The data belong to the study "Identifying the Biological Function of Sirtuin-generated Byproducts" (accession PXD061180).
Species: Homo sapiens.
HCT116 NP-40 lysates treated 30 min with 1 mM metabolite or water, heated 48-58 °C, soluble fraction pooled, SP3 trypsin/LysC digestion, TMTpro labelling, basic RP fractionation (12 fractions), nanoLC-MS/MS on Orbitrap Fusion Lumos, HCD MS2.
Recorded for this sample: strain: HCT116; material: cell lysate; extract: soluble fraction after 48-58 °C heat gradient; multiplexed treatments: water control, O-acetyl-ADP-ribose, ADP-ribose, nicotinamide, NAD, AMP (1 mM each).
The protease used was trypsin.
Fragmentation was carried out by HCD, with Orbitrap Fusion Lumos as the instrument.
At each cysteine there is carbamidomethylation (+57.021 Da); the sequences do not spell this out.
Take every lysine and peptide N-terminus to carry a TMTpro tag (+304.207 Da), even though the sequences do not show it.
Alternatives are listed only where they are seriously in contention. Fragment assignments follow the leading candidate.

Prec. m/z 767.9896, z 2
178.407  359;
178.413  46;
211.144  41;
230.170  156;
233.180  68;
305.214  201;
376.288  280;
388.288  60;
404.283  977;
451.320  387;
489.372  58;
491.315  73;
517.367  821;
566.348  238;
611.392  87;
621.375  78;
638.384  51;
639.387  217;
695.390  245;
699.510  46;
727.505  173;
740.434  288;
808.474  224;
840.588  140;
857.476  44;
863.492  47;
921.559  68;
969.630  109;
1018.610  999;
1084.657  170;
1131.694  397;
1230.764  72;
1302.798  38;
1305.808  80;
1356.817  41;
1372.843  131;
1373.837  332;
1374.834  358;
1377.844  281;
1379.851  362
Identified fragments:
  451.32 y1
  566.35 y2
  695.39 y3
  808.47 y4
  921.56 y5
  1018.61 y6
  1131.69 y7
  404.28 b1
  517.37 b2
  727.51 b4
  840.59 b5
  969.63 b6
  1084.66 b7
  376.29 a1
  489.37 a2
  699.51 a4
  211.14 int LP
  305.21 tag ion
Candidate: VLPLLEDK, probable
PTMs: only the fixed ones | Chemical formula: C59[13C]14H125N11[15N]4O19 | Mass error: +1.3 ppm | Matched intensity: 63% | Measured neutral mass: 1533.965 Da | Termini: one end was not made by the enzyme